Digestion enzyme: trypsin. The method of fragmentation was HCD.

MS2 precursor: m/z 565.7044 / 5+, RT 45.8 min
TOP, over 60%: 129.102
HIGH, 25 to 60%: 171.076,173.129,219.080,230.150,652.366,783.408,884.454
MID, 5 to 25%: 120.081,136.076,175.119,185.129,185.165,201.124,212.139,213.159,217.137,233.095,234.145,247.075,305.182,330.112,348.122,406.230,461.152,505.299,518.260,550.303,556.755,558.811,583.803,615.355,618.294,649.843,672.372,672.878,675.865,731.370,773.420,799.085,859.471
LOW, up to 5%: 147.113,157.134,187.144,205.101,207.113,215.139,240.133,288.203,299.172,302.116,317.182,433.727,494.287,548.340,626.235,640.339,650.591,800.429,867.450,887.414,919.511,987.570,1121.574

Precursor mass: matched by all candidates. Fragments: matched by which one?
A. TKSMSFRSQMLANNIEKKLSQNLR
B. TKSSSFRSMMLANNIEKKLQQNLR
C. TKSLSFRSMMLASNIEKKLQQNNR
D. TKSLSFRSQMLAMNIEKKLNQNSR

Answer: D (TKSLSFRSQMLAMNIEKKLNQNSR).

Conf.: very high
Fragment ions:
b2: 230.150
b2-H2O: 212.139
y11^2 13C: 672.878
y13^2: 773.420
y5: 618.294
y9^2: 558.811
b12^2: 675.865
y6: 731.370
y11^2: 672.372
immonium F: 120.081
y7: 859.471
y1: 175.119
y10^2: 615.355
y9-NH3^2: 550.303
y20^3: 799.085
b10^2: 583.803
y8: 987.570
b3: 317.182
y8^2: 494.287
b3-H2O: 299.172
b11^2: 640.339